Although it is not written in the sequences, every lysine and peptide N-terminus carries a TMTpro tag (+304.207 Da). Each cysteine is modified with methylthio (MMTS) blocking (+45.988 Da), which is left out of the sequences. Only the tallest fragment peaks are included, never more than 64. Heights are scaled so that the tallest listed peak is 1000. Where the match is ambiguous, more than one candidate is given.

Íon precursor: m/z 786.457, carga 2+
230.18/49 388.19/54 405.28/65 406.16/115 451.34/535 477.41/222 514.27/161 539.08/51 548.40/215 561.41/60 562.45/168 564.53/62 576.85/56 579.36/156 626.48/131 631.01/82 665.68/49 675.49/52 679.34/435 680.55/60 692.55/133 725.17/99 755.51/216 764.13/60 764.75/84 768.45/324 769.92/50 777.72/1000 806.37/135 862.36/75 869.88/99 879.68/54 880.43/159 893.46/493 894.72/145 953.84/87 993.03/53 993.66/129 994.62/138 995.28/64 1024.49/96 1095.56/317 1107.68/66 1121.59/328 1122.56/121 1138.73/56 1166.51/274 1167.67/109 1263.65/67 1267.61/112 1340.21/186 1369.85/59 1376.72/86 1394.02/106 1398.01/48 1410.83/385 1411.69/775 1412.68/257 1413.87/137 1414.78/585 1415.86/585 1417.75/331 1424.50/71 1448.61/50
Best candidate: TAAMSNLQK
Reliability: confident, 99%
Alternatives: none in contention
PTMs: only the fixed ones | Explained intensity: 45% | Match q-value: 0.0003 | Protein: Fibroblast growth factor receptor substrate 2 (FRS2, Q8WU20) | Protein's organism: Homo sapiens | Residues the ladder does not order: none
Assigned peaks: 777.72: prec-H2O^2+, 451.34: y1, 893.46: y5, 679.34: b4, 1121.59: b8, 1095.56: y7, 1166.51: y8, 477.41: b2, 548.40: b3 or y7^2+, 880.43: b6, 579.36: y2, 806.37: y4, 692.55: y3, 993.66: b7, 1122.56: b8 isotope, 406.16: b1, 1167.67: y8 isotope, 1024.49: y6, 862.36: b6-H2O, 561.41: y2-H2O, 675.49: y3-NH3

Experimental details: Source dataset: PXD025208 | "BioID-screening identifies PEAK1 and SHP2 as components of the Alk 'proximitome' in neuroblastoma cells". Sampled organism(s): Homo sapiens. Sample details: strain: neuroblastoma cell line expressing inducible ALK-BirA*; material: cells; extract: streptavidin pull-down of biotinylated proteins. Digestion: trypsin. Which instrument and fragmentation? Orbitrap Fusion Lumos and CID. Low-resolution MS/MS; allow 0.5 m/z on fragment masses.